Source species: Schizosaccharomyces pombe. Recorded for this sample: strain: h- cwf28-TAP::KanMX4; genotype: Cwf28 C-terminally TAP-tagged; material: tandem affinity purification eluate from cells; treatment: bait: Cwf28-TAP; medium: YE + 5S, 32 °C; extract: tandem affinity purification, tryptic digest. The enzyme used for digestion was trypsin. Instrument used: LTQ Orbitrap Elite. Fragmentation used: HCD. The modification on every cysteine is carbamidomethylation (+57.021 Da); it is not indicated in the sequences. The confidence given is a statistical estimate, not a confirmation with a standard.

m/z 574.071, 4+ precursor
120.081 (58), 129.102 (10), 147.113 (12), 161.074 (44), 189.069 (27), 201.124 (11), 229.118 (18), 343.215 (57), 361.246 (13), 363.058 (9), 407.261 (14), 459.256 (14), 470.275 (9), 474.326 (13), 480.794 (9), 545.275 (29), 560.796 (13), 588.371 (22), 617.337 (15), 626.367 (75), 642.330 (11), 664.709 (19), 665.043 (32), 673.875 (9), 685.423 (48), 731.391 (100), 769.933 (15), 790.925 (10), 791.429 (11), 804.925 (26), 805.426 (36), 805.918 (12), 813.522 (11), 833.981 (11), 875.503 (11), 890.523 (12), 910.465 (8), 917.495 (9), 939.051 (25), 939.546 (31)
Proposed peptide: KGMLDPLEVHLLDFPNITIK
Confidence in the match: 99%
Lower-ranked matches: nothing close
Mods: none | Bond coverage: 12 of 19 | Order taken from the database: K1-D5, E8-H10, T18-I19
Peak identities: 120.081 [imm. F] | 129.102 [y1-H2O] | 147.113 [y1] | 161.074 [int GM-CO] | 189.069 [int GM] | 201.124 [int LD-CO] | 229.118 [int LD] | 343.215 [y6^2] | 361.246 [y3] | 474.326 [y4] | 545.275 [b5] | 560.796 [b10^2] | 588.371 [y5] | 617.337 [b11^2] | 642.330 [b6] | 673.875 [b12^2] | 685.423 [y6] | 731.391 [b13^2] | 769.933 [y13^2] | 804.925 [b14^2] | 805.426 [b14^2 iso1] | 910.465 [b16^2]